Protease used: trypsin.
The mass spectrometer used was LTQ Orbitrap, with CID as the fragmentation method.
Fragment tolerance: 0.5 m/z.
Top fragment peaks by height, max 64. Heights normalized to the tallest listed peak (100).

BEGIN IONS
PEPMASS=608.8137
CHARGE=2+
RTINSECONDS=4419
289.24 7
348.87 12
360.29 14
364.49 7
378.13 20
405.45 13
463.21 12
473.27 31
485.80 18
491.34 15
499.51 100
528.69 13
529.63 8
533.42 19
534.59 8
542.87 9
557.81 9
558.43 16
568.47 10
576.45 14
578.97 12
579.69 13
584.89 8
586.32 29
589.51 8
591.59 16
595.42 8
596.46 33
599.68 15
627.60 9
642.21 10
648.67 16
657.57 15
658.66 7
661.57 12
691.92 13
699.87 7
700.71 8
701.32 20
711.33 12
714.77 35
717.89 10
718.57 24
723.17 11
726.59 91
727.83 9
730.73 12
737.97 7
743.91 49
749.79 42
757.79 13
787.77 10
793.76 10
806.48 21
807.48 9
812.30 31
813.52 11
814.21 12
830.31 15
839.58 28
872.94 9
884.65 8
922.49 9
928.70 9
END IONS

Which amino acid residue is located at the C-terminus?
That is arginine (R).

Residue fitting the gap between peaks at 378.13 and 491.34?
The gap amounts to 113.21; the matching residue is leucine or isoleucine (L/I) at residue mass 113.08.

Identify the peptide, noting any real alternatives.
MDMLLNPLNR (confidence 99%)

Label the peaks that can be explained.
289.24 y(2) +NR; 499.51 y(4) +PL; 726.59 y(6) +LN; 839.58 y(7) +L; 378.13 b(3) +MDM; 491.34 b(4) +L; 718.57 b(6) +LN; 928.70 b(8) +PL; 595.42 y(5)-H2O; 360.29 b(3)-H2O; 473.27 b(4)-H2O; 586.32 b(5)-H2O

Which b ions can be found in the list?
b3, b4, b6 and b8.